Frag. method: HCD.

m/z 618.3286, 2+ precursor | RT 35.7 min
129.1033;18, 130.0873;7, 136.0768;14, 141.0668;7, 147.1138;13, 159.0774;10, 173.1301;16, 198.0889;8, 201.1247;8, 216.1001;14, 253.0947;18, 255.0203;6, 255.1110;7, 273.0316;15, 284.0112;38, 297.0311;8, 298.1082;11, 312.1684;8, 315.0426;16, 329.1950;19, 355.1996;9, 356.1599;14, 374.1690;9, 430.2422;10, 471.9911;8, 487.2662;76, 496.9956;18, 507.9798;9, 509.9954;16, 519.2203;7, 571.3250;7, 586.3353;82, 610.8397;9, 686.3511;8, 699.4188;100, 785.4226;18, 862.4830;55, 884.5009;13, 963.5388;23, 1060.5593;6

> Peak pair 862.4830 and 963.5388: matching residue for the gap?
That is a gap of 101.0558, so it matches threonine (T) (residue mass 101.0477).

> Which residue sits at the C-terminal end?
Arginine [R].

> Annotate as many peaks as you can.
329.1950 (y3 +GPR), 430.2422 (y4 +T), 487.2662 (y5 +G), 586.3353 (y6 +V), 699.4188 (y7 +L), 862.4830 (y8 +Y), 963.5388 (y9 +T), 159.0774 (b2 +GT), 374.1690 (b4 +NT), 312.1684 (y3-17), 141.0668 (b2-18), 255.1110 (b3-18), 356.1599 (b4-18), 519.2203 (b5-18), 198.0889 (TN-18 internal), 216.1001 (TN internal), 136.0768 (imm(Y))

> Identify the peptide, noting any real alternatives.
1. GTNTYLVGTGPR (near certain, 99%)

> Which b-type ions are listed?
b2 and b4.

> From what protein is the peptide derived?
Endoribonuclease LACTB2 (LACTB2, Q53H82), residues 30 to 41.